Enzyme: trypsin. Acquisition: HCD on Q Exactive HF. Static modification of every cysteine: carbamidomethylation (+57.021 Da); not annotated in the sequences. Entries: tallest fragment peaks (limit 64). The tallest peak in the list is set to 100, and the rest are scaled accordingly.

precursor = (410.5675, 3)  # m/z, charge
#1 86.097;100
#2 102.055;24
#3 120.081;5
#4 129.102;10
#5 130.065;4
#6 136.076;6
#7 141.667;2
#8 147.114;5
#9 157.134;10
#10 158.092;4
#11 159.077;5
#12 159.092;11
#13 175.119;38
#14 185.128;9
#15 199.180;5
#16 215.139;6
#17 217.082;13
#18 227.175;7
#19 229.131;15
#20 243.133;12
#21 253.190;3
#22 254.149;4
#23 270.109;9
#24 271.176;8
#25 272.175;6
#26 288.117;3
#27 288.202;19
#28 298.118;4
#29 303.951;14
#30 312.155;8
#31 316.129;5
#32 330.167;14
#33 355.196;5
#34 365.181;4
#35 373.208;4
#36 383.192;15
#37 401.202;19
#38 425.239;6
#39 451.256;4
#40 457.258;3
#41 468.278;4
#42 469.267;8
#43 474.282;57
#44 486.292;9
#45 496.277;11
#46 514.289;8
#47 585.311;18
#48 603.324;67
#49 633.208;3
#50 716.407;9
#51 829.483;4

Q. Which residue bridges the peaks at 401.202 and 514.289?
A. Observed 113.087, residue mass 113.084, matched to leucine or isoleucine (L/I).

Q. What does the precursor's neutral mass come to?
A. Evaluating 3 × (m/z − 1.00728) gives 1228.681 Da.

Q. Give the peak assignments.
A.
- 86.097: imm L/I
- 102.055: imm E
- 157.134: a2
- 158.092: y1-NH3
- 159.077: internal-AS
- 159.092: imm W
- 175.119: y1
- 185.128: b2
- 199.180: internal-LL-CO
- 215.139: internal-EL-CO
- 217.082: internal-SE
- 227.175: internal-LL
- 229.131: y3-NH3²⁺
- 243.133: internal-EL
- 254.149: b3-H2O
- 270.109: internal-ASE-H2O
- 271.176: y2-NH3
- 288.117: internal-ASE
- 288.202: y2
- 298.118: internal-EW-H2O
- 312.155: internal-SEL-H2O
- 316.129: internal-EW
- 330.167: internal-SEL
- 373.208: a4
- 383.192: b4-H2O
- 401.202: b4
- 457.258: y3-NH3
- 474.282: y3
- 486.292: a5
- 496.277: b5-H2O
- 514.289: b5
- 585.311: y4-H2O
- 603.324: y4
- 716.407: y5
- 829.483: y6

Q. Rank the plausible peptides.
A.
- LASELLEWIR (prob. 99%)

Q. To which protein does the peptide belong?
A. Alpha-actinin-2 (Actn2, Q9JI91), residues 289 to 298; the same sequence is also encoded elsewhere (other genes: 1).

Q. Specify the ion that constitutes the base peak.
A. You are looking at imm L/I at m/z 86.097, which corresponds to the immonium ion of leucine or isoleucine.

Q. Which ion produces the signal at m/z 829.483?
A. The peak at m/z 829.483 belongs to y6, i.e. the last 6 residues (LLEWIR), charge 1+.